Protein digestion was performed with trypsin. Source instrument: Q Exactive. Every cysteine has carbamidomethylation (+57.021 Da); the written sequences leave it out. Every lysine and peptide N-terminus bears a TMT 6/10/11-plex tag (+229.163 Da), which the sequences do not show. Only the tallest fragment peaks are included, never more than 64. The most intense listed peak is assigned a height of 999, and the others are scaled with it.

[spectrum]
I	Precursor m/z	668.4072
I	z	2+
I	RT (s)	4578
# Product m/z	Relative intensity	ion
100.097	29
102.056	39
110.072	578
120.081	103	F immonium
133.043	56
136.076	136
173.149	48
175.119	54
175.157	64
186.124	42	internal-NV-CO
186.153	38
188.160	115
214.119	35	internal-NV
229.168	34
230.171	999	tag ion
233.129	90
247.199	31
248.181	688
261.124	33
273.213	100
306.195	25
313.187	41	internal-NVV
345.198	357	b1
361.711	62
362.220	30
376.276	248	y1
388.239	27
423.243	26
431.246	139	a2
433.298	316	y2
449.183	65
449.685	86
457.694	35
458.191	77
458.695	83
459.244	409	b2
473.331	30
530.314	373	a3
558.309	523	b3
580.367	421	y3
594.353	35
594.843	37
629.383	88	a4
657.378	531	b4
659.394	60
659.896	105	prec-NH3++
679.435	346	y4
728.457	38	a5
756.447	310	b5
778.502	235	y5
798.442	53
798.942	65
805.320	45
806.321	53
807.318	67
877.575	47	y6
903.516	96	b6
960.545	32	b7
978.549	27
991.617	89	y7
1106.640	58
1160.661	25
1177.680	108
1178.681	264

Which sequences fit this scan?
DNVVVFGK (99%)

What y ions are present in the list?
y1, y2, y3, y4, y5, y6 and y7.

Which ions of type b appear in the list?
b1, b2, b3, b4, b5, b6 and b7.